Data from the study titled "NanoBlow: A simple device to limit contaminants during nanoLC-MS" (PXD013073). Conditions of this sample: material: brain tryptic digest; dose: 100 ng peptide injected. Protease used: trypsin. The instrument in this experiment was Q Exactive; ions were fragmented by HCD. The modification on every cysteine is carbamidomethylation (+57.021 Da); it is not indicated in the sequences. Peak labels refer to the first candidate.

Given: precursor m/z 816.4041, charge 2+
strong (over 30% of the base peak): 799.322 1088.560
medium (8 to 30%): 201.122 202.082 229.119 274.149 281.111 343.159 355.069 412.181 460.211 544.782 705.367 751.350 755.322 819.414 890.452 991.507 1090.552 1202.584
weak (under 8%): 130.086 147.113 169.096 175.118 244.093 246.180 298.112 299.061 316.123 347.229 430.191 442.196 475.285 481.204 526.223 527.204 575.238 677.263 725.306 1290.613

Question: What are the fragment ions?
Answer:
147.113,y(1) +K
246.180,y(2) +V
347.229,y(3) +T
475.285,y(4) +Q
705.367,y(6) +TE
819.414,y(7) +N
890.452,y(8) +A
991.507,y(9) +T
1088.560,y(10) +P
544.782,y(10)++
1202.584,y(11) +N
229.119,b(2) +VE
343.159,b(3) +N
430.191,b(4) +S
130.086,y(1)-NH3
412.181,b(4)-H2O
526.223,b(5)-H2O
527.204,b(5)-NH3
725.306,b(7)-NH3
201.122,a(2)
202.082,internal NS
244.093,internal EN
298.112,internal NSN-H2O
316.123,internal NSN

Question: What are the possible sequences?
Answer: {"VENSNPTANTEQTVK": "very strong, 99%"}